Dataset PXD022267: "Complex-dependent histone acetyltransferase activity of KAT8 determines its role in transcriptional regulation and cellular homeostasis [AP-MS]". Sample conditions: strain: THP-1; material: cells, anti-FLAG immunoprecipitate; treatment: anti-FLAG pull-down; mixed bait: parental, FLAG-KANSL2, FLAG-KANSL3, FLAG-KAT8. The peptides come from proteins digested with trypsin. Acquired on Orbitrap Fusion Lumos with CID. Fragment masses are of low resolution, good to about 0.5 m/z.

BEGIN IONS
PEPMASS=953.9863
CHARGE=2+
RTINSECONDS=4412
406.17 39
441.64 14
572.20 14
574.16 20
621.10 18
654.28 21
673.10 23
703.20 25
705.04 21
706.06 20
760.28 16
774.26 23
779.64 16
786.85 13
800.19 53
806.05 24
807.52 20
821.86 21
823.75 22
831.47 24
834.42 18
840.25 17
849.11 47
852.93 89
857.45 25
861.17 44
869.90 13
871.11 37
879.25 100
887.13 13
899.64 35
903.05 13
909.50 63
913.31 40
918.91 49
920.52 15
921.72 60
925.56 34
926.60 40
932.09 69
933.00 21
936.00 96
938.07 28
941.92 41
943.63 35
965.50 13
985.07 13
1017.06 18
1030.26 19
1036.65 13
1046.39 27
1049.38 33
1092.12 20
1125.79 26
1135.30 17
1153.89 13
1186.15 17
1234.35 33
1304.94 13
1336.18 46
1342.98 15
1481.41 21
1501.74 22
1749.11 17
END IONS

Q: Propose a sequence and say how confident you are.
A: {"[TMTpro]-TPAEASSTGQTGPQSAL": "confident, 98%"}

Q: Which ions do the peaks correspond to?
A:
  572.20 y6
  673.10 y7
  1046.39 y11
  406.17 b1
  574.16 b3
  703.20 b4
  774.26 b5
  1049.38 b8
  1234.35 b10
  840.25 y9-H2O

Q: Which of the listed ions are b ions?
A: b1, b3, b4, b5, b8 and b10.